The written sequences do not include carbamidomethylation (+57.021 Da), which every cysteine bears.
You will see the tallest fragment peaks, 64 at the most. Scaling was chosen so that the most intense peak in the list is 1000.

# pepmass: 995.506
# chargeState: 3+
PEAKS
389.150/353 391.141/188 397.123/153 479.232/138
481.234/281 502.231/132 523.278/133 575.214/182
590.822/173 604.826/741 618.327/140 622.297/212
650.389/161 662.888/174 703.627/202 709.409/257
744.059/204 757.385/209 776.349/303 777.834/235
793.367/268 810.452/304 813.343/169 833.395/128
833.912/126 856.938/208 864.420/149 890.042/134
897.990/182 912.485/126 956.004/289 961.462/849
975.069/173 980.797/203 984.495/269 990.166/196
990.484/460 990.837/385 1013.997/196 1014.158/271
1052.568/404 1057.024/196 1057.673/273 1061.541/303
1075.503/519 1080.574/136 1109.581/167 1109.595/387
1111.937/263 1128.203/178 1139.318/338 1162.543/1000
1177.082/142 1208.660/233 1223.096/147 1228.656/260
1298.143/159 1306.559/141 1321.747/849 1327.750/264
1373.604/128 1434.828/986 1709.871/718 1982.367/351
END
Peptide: not identified
Observed mass: 2983.496 Da

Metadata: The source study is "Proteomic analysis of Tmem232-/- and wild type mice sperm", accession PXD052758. Species of origin: Mus musculus. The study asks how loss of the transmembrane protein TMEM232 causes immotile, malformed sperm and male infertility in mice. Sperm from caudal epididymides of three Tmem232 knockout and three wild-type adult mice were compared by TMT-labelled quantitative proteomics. Sample details: material: sperm from caudal epididymis; time: 8 weeks old; multiplexed genotypes: Tmem232 knockout and wild type. Peptides were produced with trypsin as the protease. The experiment used timsTOF Pro as its mass spectrometer. Where isotope peaks gave a fragment's charge, it was converted to its singly charged m/z.